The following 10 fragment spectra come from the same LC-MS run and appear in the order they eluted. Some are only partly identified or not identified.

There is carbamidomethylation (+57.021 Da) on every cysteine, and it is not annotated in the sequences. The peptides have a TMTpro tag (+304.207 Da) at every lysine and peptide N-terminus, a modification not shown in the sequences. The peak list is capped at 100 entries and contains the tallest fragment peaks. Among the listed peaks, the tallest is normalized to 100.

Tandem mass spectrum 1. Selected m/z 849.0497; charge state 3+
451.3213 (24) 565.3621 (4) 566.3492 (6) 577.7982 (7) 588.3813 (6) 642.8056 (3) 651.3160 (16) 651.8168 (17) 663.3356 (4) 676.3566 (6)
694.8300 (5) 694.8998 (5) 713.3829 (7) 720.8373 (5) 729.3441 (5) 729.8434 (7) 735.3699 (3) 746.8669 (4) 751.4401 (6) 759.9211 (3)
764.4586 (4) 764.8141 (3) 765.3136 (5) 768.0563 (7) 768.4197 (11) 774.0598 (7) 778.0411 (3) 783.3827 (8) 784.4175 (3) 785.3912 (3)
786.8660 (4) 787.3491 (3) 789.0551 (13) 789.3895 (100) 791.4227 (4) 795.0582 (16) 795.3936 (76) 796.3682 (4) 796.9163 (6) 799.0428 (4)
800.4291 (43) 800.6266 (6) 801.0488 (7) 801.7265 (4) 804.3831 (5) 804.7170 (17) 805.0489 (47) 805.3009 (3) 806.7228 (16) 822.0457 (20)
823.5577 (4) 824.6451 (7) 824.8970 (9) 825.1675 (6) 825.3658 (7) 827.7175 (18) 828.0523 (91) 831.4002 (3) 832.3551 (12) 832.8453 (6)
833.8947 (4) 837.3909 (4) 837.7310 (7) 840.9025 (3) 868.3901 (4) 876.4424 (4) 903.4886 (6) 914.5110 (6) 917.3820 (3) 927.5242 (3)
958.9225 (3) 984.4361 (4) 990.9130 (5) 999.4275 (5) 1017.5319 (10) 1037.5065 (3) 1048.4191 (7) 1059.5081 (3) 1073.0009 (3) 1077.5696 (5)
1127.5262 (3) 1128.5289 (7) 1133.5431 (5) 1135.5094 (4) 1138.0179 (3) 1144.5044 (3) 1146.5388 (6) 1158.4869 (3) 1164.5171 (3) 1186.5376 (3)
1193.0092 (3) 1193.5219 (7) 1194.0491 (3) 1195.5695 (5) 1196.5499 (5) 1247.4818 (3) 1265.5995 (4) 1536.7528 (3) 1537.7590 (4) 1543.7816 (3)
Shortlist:
  NQENINHM[+15.9949]SS[+79.9663]NYM[+15.9949]DK (probable)
  NQENINHM[+15.9949]S[+79.9663]SNYM[+15.9949]DK (outside chance)
The site of the modification is ambiguous.
Ions assigned under the best match: y1 451.32, precursor-CH4SO^3 827.72, b8^2 13C 651.82, b8^2 651.32, b6 1017.53, y3 713.38, b7^2 577.80, b10-H3PO4^2 13C 729.84, b3 676.36, y2 566.35, b5 903.49, y7-H3PO4 1146.54, b9^2 694.83, y13-H2O^2 990.91, b10-H3PO4^2 729.34, y9^2 13C 765.31, y4 876.44, y9^2 764.81, b8-NH3^2 642.81, y6-H3PO4 1059.51

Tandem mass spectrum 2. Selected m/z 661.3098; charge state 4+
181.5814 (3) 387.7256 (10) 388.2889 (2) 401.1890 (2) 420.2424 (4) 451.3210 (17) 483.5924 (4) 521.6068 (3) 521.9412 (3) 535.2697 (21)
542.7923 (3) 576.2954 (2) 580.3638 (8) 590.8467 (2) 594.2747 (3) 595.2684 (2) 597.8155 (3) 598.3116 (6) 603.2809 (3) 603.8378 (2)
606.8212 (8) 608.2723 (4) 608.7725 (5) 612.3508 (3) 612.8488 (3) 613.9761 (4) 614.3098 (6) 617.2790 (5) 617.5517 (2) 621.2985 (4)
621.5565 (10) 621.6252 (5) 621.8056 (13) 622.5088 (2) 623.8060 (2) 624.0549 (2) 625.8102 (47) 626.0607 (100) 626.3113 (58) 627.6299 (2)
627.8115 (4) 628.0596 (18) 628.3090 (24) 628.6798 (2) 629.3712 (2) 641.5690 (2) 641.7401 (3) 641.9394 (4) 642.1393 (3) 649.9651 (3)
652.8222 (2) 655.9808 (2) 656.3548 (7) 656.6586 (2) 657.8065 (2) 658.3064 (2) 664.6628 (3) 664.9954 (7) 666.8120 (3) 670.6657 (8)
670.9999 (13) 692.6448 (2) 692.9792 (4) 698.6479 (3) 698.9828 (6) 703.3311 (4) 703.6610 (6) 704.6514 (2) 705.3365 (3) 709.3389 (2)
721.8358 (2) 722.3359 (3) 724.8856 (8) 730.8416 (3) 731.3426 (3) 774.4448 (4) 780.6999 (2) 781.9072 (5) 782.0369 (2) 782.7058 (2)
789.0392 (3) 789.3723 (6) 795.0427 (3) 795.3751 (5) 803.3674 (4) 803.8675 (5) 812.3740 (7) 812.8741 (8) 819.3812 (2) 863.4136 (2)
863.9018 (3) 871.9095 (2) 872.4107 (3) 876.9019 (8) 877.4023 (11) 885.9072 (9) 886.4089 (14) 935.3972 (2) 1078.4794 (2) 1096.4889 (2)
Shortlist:
  DDTS[+79.9663]NYNHVQYFHGEK (favoured)
  DDT[+79.9663]SNYNHVQYFHGEK (outside chance)
The site of the modification is ambiguous.
Ions assigned under the best match: b2 535.27, y1 451.32, b12-H3PO4^2 13C 886.41, y4^2 387.73, b12-H3PO4^2 885.91, y2 580.36, y7^2 606.82, y9^2 724.89, b11-H3PO4^2 13C 812.87, y8^2 656.35, b11-H3PO4^2 812.37, y12^3 13C 614.31, y14^3 13C 703.66, y7-NH3^2 598.31, b8-H3PO4^2 617.28, y10^2 781.91, b1 420.24, y4 774.44, y14^3 703.33, y9^3 483.59, y12^3 613.98, b9-H3PO4^2 666.81, b10-H3PO4^2 13C 731.34, b10-H3PO4^2 730.84, y7-H2O^2 597.82, b4-H3PO4 705.34, y10^3 13C 521.94, y6^2 542.79, y10^3 521.61, b5-H3PO4 819.38, b7-H3PO4 1096.49

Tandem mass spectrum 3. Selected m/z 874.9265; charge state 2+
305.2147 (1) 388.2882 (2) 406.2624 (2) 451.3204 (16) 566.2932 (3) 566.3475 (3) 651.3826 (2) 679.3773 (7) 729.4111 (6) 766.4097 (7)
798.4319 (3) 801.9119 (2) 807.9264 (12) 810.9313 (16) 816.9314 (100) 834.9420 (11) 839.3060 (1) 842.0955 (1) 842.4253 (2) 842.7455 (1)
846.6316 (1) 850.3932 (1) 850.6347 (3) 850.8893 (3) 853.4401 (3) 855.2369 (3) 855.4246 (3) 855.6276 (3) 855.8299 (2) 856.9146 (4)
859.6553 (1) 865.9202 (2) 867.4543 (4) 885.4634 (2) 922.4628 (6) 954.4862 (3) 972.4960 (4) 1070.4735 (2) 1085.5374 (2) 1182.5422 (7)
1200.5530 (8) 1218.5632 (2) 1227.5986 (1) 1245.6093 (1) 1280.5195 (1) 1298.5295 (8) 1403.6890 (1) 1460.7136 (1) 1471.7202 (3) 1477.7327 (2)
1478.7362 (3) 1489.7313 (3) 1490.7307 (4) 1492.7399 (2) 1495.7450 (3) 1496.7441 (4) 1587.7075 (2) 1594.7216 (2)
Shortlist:
  TCISSS[+79.9663]YDK (secure)
Ions assigned: y1 451.32, b8-H3PO4 1200.55, b8 1298.53, b3 679.38, b4 766.41, b6-H3PO4 922.46, y3 729.41, y6-H3PO4 972.50, y4-H3PO4 798.43, b5 853.44, b2 566.29, y2 566.35, b1 406.26, y5-H3PO4 885.46, precursor-H2O^2 865.92, y6 1070.47, a3 651.38, y8-H3PO4 1245.61, tag ion 305.21, b8-H2O 1280.52

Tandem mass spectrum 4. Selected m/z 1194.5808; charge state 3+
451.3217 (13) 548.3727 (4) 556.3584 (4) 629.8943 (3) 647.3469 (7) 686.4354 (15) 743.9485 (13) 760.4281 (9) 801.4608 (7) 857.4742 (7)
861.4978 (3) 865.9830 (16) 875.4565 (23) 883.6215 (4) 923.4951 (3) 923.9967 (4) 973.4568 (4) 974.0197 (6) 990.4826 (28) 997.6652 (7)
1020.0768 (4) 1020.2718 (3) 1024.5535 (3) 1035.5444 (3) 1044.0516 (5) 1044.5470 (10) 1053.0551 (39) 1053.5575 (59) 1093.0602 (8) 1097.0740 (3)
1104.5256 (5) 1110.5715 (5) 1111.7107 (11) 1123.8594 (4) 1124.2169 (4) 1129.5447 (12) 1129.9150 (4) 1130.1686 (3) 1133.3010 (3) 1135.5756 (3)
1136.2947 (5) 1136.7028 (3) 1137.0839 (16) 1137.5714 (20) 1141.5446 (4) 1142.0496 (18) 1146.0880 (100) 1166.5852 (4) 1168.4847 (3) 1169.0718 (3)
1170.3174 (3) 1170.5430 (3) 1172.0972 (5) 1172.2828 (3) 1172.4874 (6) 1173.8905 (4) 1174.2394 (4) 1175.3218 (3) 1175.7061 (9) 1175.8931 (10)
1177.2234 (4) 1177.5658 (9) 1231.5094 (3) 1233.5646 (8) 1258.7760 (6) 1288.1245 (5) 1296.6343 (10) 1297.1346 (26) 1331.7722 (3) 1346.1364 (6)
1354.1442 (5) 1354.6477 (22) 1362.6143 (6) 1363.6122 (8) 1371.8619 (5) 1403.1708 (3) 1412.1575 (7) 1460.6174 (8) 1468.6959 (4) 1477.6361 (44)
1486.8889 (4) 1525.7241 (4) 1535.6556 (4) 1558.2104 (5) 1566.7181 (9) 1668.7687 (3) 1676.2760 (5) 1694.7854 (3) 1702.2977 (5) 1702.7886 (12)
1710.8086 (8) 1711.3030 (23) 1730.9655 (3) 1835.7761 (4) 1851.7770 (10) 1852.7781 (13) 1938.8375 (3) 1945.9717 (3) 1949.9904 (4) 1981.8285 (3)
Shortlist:
  NNNIDDNEEDGTTDEDDLFNNKK (secure)
Ions assigned: y13^2 13C 1053.56, b10 1477.64, y13^2 1053.06, b6 990.48, y17^2 13C 1297.13, b5 875.46, y9^2 865.98, y6^2 686.44, b14 13C 1852.78, y7^2 743.95, y1 451.32, y4 1111.71, b14 1851.78, y13-NH3^2 1044.55, y17^2 1296.63, b4 760.43, b10-NH3 1460.62, b9 13C 1363.61, b8 1233.56, y9-NH3^2 857.47, y3 997.67, y8^2 801.46, b3 647.35, y5 1258.78, b9 1362.61, y11^2 974.02, y17-NH3^2 1288.12, y13-H2O^2 1044.05, b7 1104.53, y18^2 1354.14, y6 1371.86, y14^2 1110.57, y4^2 556.36, b6-NH3 973.46, y10^2 13C 924.00, y2 883.62, y7 1486.89, y15-NH3^2 1166.59, y5^2 629.89, y10^2 923.50, y12^2 1024.55, y9 1730.97

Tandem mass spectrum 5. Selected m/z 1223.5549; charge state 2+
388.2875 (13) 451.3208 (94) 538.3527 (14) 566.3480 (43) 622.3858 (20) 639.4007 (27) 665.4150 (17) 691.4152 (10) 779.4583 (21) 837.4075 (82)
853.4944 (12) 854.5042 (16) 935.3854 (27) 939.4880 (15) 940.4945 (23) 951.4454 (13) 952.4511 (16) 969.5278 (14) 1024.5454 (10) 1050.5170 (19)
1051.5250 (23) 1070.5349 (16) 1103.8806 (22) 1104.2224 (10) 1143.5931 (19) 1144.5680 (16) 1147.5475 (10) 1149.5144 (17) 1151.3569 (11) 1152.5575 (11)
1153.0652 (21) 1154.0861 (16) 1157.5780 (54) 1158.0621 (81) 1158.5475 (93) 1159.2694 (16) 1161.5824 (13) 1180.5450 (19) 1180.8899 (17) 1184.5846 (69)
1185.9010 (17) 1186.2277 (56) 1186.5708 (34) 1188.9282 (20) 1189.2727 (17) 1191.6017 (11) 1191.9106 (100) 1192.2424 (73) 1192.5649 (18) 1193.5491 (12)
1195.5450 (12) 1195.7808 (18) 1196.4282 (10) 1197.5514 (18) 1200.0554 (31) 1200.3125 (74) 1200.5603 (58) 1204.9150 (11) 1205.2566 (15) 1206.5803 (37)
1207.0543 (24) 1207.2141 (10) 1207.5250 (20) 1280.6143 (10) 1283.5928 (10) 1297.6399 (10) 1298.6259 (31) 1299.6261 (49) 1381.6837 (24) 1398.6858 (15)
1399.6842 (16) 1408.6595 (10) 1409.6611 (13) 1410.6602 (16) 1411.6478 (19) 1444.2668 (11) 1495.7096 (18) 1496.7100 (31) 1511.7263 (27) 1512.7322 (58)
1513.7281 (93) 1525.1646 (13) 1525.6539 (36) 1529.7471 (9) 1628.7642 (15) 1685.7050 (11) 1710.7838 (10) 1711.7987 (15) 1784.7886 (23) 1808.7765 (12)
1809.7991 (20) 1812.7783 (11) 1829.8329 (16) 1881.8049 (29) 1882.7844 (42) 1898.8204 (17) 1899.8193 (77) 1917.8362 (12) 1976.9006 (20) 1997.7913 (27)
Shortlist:
  SFS[+79.9663]NDNVNNMCNVDK (favoured)
  S[+79.9663]FSNDNVNNMCNVDK (outside chance)
The site of the modification is ambiguous.
Ions assigned under the best match: y1 451.32, b5-H3PO4 837.41, y7 1184.58, y8 13C 1299.63, y2 566.35, y8 1298.63, b5 935.39, y10 1511.73, b7-H3PO4 13C 1051.53, y4 779.46, y13-H3PO4 1809.80, b7-H3PO4 1050.52, y3 665.42, y6 1070.53, b10-H3PO4 13C 1410.66, y5 939.49, b6-H3PO4 951.45, b10-H3PO4 1409.66, y8-H2O 1280.61

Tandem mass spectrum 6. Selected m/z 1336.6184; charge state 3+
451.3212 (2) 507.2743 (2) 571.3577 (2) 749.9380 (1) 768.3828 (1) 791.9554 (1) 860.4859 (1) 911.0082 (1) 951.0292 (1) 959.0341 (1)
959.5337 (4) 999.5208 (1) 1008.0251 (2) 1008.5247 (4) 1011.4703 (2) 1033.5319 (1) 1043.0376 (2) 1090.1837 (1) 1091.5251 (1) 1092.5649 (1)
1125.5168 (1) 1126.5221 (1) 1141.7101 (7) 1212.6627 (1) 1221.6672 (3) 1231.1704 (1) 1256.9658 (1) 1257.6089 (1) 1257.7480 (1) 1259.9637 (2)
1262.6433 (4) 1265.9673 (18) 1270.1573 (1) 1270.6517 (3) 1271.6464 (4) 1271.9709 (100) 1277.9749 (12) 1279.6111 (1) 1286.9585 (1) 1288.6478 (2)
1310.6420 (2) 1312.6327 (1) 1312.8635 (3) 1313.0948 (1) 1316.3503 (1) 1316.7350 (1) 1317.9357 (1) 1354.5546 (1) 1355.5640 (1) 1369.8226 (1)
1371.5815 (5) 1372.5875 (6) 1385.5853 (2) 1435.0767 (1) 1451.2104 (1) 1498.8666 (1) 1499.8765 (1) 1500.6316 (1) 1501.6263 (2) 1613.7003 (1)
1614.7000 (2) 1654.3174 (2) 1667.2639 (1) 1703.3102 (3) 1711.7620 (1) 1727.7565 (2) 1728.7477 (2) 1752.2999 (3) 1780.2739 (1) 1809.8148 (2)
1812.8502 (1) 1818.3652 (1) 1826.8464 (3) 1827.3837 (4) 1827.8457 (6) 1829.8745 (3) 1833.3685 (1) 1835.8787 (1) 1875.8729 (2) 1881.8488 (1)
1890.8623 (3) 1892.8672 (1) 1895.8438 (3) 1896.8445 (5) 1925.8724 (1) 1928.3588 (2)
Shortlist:
  SDFNNENMDELNVS[+79.9663]PT[+79.9663]HTEIDKEEK (uncertain)
  SDFNNENMDELNVS[+79.9663]PTHT[+79.9663]EIDKEEK (uncertain)
The site of the modification is ambiguous.
Ions assigned under the best match: y4 1141.71, b9 13C 1372.59, b9 1371.58, b14-H3PO4 13C 1896.84, y11^2 13C 1008.52, b14-H3PO4 1895.84, y16-NH3^2 1310.64, y4^2 571.36, b2 507.27, y11^2 1008.03, b12 13C 1728.75, b10 13C 1501.63, b11 13C 1614.70, b6 1011.47, y1 451.32, b13-NH3 1809.81, b12 1727.76, b10 1500.63, b7 13C 1126.52, y7 13C 1499.88, y11-H3PO4^2 959.03, y11-NH3^2 999.52, b7 1125.52, y7^2 749.94, y12^2 1091.53, b9-NH3 13C 1355.56, y7 1498.87, y9-NH3^2 860.49, b11 1613.70, y8-NH3^2 791.96, b4 768.38, b9-NH3 1354.55, y6 1369.82, y16-H3PO4^2 1270.16

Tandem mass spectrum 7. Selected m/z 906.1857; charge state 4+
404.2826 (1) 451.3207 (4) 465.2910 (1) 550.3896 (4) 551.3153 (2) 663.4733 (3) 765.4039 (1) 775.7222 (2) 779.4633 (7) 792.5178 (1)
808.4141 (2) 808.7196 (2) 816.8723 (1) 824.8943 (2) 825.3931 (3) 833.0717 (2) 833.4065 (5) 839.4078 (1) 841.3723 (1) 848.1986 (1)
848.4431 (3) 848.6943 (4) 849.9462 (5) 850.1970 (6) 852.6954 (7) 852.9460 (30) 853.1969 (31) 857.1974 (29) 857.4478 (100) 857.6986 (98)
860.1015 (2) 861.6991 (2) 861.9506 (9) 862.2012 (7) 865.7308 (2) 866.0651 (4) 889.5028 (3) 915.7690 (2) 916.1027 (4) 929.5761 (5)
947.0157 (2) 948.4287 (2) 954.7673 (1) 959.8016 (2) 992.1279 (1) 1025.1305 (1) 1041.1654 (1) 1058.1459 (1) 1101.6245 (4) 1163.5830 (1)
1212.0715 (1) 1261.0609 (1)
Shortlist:
  VLFDS[+79.9663]S[+79.9663]SEREDDEKDGDHEIVK (outside chance)
  VLFDS[+79.9663]SS[+79.9663]EREDDEKDGDHEIVK (outside chance)
  VLFDSS[+79.9663]S[+79.9663]EREDDEKDGDHEIVK (outside chance)
The site of the modification is ambiguous.
Ions assigned under the best match: b4 779.46, y5 929.58, y7 1101.62, y2 550.39, y1 451.32, y3 663.47, y10^2 889.50, y11^2 947.02, y7^2 551.32, y18^3 948.43, y4 792.52, y5^2 465.29, b15-H3PO4^2 1212.07, b15^2 1261.06, b1 404.28

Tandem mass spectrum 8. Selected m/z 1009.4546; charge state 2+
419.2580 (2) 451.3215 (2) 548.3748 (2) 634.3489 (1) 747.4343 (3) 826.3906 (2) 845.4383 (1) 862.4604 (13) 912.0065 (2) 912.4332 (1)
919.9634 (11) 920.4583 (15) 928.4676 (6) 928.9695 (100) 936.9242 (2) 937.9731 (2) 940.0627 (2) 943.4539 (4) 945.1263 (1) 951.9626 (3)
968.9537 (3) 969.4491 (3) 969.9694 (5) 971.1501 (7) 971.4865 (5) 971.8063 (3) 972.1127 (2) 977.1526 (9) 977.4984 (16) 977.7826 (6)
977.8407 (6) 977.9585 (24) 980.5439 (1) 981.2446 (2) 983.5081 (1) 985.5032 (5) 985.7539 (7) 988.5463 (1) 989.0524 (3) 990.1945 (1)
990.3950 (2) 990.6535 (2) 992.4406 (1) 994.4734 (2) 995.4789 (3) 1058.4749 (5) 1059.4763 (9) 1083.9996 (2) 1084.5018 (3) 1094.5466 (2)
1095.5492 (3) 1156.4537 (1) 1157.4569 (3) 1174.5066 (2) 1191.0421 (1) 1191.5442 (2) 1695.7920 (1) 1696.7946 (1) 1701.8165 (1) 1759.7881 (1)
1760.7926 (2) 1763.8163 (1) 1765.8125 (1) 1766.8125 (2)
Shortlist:
  NTNLDYS[+79.9663]NYLNM[+15.9949]R (probable)
Ions assigned: b5 862.46, y8-H3PO4 1058.47, b4 747.43, y6 826.39, b7-H3PO4 1094.55, b7-H2O 1174.51, b1 419.26, b3 634.35, b5-NH3 845.44, y8 1156.45

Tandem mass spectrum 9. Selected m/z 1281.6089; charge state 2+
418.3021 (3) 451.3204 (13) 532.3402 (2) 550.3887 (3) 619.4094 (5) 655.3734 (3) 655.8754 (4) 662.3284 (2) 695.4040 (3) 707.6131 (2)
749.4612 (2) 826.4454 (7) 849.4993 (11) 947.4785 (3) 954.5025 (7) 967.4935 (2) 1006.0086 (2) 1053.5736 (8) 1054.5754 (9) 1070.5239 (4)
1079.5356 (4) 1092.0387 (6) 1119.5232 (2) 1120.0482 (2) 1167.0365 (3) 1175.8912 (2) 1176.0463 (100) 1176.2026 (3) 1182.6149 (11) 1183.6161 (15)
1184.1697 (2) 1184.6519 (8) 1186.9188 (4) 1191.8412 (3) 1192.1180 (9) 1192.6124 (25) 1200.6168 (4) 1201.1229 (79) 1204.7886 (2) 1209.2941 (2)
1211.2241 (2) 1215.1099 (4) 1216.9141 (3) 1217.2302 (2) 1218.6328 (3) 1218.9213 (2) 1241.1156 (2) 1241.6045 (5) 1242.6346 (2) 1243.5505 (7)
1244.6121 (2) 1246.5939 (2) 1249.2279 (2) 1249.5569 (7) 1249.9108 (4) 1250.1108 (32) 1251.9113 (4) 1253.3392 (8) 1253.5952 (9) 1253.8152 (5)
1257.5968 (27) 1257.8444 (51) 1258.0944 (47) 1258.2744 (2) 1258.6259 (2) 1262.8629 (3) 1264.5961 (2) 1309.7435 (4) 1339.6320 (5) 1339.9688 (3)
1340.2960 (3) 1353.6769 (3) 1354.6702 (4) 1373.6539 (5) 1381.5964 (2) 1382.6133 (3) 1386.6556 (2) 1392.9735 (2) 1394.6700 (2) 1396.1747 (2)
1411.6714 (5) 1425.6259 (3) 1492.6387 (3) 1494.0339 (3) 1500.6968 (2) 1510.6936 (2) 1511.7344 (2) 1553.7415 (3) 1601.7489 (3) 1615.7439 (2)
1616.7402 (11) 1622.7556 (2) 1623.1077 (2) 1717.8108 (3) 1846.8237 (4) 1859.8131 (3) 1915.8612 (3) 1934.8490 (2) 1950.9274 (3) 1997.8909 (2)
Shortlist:
  INYMQVEGNM[+15.9949]DTES[+79.9663]VK (favoured)
  INYMQVEGNM[+15.9949]DT[+79.9663]ESVK (outside chance)
The site of the modification is ambiguous.
Ions assigned under the best match: b7 13C 1183.62, y1 451.32, y5-H3PO4 849.50, b7 1182.61, b6 13C 1054.58, b6 1053.57, b5 954.50, b4 826.45, y3-H3PO4 619.41, y10-H3PO4 1411.67, b9 13C 1354.67, b3 695.40, y2 550.39, y5 947.48, b9 1353.68, b1 418.30, b11 1615.74, b2 532.34

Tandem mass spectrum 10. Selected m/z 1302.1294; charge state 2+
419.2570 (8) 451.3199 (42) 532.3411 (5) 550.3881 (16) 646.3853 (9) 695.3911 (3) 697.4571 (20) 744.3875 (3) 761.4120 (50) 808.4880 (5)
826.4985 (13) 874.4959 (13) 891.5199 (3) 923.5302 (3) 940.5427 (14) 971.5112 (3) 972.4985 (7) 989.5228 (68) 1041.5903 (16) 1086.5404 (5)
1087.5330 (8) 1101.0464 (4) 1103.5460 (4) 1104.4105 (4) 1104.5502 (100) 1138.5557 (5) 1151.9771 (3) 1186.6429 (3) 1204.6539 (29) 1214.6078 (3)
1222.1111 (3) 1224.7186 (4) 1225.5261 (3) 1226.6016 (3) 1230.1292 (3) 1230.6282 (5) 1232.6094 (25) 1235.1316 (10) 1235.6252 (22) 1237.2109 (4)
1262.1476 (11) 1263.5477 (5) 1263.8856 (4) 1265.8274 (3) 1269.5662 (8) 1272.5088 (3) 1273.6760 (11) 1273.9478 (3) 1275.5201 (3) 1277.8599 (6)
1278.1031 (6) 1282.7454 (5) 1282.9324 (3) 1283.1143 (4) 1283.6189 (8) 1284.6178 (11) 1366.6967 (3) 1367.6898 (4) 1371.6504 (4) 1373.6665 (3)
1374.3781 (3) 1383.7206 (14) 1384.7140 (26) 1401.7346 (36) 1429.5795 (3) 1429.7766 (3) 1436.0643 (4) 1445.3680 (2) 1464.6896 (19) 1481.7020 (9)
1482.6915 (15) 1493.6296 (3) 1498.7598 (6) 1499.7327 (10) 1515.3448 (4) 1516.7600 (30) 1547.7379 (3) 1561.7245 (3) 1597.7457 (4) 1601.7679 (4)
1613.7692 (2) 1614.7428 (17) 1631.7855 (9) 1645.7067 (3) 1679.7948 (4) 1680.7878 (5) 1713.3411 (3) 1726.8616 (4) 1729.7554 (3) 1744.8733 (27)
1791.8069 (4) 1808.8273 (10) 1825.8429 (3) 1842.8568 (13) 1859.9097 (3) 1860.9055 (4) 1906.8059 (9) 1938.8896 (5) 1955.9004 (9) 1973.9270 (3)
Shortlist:
  NLNDLDDQS[+79.9663]YTNEFVK (secure)
Ions assigned: b7 1104.55, b6 989.52, b4 761.41, y1 451.32, y9-H3PO4 1401.73, y10-H3PO4 1516.76, y7 1204.65, y12-H3PO4 1744.87, b8 1232.61, y3 697.46, b10-H3PO4 1464.69, y10 1614.74, y2 550.39, y6 1041.59, y9-NH3 1482.69, y5 940.54, y12 1842.86, b5 874.50, y4 826.50, y8-H3PO4 1273.68, b13-H3PO4 1808.83, b3 646.39, y11-H3PO4 1631.79, y9-H2O 1481.70, b14-H3PO4 1955.90, b13 1906.81, b1 419.26, b7-NH3 1087.53, b6-NH3 972.50, b7-H2O 1086.54, b2 532.34, b12-H3PO4 13C 1680.79, y4-H2O 808.49, y8 1371.65, y13-H3PO4 13C 1860.91, b12-H3PO4 1679.79, y7-H2O 1186.64, b11-H2O 1645.71, y11 1729.76, b8-H2O 1214.61, y14-H3PO4 1973.93, b4-NH3 744.39, y13-H3PO4 1859.91, b6-H2O 971.51

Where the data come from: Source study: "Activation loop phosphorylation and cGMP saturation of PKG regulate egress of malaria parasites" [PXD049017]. This sample is of Plasmodium falciparum 3D7 origin. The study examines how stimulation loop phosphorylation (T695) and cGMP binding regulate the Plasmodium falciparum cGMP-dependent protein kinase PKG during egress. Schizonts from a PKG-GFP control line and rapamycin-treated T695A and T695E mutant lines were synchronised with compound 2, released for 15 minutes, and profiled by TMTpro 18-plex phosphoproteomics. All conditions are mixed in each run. The sample: strain: 3D7; material: schizonts; treatment: compound 2 for 2 h then washout for 15 min; extract: phosphopeptides (SMOAC TiO2 and Fe-NTA), high pH reversed-phase fraction; tmt mix: PKG-GFP control, pkg T695A and pkg T695E lines (rapamycin treated), 3 biological x 2 technical replicates; fraction: 4. Proteolytic enzyme: trypsin. Precursors were fragmented using CID; instrument: Orbitrap Eclipse.